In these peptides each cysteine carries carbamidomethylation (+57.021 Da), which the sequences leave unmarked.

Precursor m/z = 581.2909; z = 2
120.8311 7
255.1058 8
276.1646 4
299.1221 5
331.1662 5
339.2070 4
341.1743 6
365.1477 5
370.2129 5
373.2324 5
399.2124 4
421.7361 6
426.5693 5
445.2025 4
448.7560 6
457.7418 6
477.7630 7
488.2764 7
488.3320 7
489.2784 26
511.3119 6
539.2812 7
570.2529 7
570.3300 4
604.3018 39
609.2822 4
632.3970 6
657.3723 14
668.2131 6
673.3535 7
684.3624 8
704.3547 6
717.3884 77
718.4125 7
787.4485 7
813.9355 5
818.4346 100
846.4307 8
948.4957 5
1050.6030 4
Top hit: DDITLDNLSR, strong, 90%
Elemental formula: C47H80N14O20 | Monoisotopic mass: 1160.5673 Da | Precursor mass error: -0.1 ppm | Bonds covered: 4 of 9 | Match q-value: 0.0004 | Species: Schizosaccharomyces pombe | Stretches of unproven order: D1-I3, N7-R10
Peak labels:
| m/z | ion |
|---|---|
| 818.43 | y7 |
| 717.39 | y6 |
| 604.30 | y5 |
| 489.28 | y4 |
| 457.74 | y8-NH3 2+ |

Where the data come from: Organism of origin: Schizosaccharomyces pombe 927. Anti-cMyc immunoprecipitation from mitochondria (Mg2+), short SDS-PAGE migration, Coomassie staining, in-gel trypsin digestion; nanoElute C18 Aurora column 100 min gradient, timsTOF Pro PASEF DDA, m/z 100-1700. Sample details: material: mitochondria; extract: anti-cMyc immunoprecipitate. Protease used: trypsin. Run on timsTOF Pro.